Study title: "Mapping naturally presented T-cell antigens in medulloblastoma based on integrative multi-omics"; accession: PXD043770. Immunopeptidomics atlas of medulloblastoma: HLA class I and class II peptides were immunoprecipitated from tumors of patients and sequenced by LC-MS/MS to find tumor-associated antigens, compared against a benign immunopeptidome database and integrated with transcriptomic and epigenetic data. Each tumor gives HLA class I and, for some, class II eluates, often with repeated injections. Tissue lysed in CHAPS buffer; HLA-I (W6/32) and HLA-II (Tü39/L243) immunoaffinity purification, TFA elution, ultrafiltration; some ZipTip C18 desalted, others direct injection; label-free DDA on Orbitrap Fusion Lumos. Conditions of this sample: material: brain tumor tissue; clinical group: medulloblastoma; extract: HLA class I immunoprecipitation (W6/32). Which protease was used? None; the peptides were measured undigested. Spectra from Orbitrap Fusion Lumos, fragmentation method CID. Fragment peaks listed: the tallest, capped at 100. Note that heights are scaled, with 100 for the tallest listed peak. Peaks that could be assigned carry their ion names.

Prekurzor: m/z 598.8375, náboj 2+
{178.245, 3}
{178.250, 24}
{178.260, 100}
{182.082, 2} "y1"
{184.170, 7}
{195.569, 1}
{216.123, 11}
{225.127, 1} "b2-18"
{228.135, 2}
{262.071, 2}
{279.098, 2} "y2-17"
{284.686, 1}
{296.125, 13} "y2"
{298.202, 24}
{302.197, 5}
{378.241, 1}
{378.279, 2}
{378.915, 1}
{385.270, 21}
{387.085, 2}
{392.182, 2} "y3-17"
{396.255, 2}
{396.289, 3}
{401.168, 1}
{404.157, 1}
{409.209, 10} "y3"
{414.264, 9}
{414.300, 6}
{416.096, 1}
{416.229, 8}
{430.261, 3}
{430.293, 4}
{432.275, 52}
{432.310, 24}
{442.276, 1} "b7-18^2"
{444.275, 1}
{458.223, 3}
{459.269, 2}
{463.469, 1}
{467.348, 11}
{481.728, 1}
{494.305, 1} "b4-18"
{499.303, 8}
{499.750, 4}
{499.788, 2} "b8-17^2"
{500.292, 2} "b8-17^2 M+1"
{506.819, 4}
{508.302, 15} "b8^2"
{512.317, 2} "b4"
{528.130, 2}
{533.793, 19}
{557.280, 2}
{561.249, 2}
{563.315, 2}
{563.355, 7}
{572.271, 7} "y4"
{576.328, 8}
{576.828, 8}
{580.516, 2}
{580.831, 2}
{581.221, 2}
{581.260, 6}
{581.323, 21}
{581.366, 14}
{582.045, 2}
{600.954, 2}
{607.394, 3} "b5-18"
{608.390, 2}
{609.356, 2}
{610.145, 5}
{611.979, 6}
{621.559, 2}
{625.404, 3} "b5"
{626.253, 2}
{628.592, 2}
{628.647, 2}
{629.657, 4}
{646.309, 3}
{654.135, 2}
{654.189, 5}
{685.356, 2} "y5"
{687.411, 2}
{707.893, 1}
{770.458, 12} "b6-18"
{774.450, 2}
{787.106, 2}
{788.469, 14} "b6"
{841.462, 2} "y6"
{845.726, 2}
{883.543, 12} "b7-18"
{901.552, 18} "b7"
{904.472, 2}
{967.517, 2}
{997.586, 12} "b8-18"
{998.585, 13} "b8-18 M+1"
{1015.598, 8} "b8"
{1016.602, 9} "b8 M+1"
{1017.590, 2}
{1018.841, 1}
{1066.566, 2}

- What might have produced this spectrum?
  ELLRLYLNY, near certain, 99%

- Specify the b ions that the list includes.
  b4, b5, b6, b7 and b8.

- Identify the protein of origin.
  Nuclear pore complex protein Nup160 (NUP160, Q12769), residues 1336 to 1344.